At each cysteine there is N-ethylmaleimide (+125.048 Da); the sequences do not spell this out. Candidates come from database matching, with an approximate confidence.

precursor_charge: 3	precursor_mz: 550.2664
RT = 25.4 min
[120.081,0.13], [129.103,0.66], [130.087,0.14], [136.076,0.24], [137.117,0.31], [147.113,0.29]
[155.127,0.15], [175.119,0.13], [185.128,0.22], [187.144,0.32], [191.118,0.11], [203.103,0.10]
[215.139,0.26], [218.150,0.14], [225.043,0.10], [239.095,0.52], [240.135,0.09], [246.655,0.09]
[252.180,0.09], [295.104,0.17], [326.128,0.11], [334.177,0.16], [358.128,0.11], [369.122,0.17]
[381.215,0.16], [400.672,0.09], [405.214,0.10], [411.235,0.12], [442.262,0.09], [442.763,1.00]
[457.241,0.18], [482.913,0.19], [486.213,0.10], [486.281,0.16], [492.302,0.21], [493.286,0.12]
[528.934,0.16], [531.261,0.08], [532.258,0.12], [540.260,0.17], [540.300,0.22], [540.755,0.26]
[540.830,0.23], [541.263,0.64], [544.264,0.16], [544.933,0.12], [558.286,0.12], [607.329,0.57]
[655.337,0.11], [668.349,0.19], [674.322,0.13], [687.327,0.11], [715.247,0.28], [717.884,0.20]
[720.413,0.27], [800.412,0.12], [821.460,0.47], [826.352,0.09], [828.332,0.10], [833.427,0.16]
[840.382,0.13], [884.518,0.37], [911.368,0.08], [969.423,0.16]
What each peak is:
185.128 y(1)+
492.302 y(4)+
246.655 y(4)++
607.329 y(5)+
720.413 y(6)+
821.460 y(7)+
411.235 y(7)++
655.337 y(12)++
482.913 y(13)+++
715.247 b(7)+
358.128 b(7)++
828.332 b(8)+
911.368 b(9)-H2O+
528.934 prec-CH4SO+++
544.264 prec-H2O+++
Top candidate: DSHGNM[Oxidation]GLTIDGNK[Label:13C(6)15N(2)]R[Label:13C(6)15N(4)]
Confidence: 99%
Next best: none
Modified residues: oxidation on M6, a heavy SILAC label on K14 and a heavy SILAC label on R15
Chemical formula: C52[13C]12H107N17[15N]6O25S
Precursor error: +1.2 ppm
Bond coverage: 8 of 14
From protein: Regulator of chromosome condensation (Rcc1, P25171)
Protein positions: 155-169
Taxon: Drosophila melanogaster
Neutral mass: 1647.777 Da
Order taken from the database: D1-S2, G4-G7, G12-K14

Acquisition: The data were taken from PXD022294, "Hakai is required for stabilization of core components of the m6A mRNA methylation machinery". Derived from Drosophila melanogaster. Sample conditions: strain: S2R+; material: cells; silac mix: Hakai knockdown (heavy) vs lacZ control knockdown (light), forward. Proteolysis: trypsin. Spectra from Q Exactive Plus, fragmentation method HCD.